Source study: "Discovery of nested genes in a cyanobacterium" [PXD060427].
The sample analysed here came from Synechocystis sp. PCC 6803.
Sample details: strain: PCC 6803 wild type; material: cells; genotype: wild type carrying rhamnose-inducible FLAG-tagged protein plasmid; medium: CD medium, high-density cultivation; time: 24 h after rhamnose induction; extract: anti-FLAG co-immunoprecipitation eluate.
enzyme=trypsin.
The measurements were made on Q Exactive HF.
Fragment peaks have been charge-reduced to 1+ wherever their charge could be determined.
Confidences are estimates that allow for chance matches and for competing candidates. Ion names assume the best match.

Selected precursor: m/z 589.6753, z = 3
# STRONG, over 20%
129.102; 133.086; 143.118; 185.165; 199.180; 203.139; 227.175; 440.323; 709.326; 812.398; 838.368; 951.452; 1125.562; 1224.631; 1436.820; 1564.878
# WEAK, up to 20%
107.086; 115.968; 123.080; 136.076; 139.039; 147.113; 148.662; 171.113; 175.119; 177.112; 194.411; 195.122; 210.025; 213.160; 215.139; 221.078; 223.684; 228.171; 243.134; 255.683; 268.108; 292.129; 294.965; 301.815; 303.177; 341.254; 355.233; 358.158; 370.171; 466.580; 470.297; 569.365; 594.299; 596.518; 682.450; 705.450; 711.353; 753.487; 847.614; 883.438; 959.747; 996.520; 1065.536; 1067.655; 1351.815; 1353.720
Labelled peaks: 185.17 = a2+; 203.14 = y2+; 213.16 = b2+; 341.25 = b3+; 370.17 = int(PGTN); 440.32 = b4+; 470.30 = int(KVEL); 569.37 = b5+; 682.45 = b6+; 753.49 = b7+; 996.52 = y11-H2O+; 1067.66 = b10+; 1436.82 = b14+; 1564.88 = b16+
Sequence: IVKVELATGRPGTNAGLA - 99%
Molecular formula: C77H135N23O24
Mass error: -0.5 ppm
Matched intensity: 23%
Cleavages seen: 9 of 17
Protein: Phycobilisome 7.8 kDa linker polypeptide, allophycocyanin-associated, core (apcC, Q01950)
Taxon: Synechocystis sp.
Measured neutral mass: 1766.004 Da